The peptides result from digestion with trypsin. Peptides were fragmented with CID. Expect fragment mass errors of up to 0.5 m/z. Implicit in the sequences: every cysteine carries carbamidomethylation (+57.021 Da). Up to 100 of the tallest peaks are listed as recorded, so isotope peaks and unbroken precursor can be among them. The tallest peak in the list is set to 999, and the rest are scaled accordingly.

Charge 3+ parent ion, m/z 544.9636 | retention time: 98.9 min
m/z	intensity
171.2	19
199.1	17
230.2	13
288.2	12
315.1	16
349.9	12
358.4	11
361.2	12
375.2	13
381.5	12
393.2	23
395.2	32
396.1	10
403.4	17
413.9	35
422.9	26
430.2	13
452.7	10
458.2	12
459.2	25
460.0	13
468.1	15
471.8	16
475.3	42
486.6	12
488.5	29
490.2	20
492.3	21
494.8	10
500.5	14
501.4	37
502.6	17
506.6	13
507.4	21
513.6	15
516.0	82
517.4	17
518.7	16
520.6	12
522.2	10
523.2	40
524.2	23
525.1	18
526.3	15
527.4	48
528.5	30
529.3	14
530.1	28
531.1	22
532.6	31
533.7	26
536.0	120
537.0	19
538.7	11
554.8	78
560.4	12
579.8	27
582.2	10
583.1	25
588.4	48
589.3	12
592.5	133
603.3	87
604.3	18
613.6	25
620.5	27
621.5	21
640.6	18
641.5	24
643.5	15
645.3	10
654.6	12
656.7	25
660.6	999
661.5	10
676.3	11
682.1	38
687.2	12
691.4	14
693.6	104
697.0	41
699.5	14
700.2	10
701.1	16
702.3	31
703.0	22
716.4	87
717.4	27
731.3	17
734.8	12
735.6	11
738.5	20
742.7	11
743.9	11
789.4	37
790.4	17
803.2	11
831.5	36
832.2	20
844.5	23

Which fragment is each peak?
m/z 475.3: y4
m/z 588.4: y5 +L
m/z 716.4: y6 +Q
m/z 844.5: y7 +Q
m/z 422.9: y7^2
m/z 516.0: y8^2 +W
m/z 393.2: b3 +TQY
m/z 603.3: b5 +PL
m/z 789.4: b6 +W
m/z 395.2: b6^2
m/z 459.2: b7^2 +Q
m/z 579.8: b9^2 +QL
m/z 693.6: y11-18^2
m/z 589.3: y5 M+1
m/z 604.3: b5 M+1
m/z 717.4: y6 M+1
m/z 790.4: b6 M+1

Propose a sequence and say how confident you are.
TQYPLWQQLNTLK (confidence 99%)

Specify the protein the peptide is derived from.
Uncharacterized protein (NWMN_0347, A0A0H3K6W6), residues 2 to 14.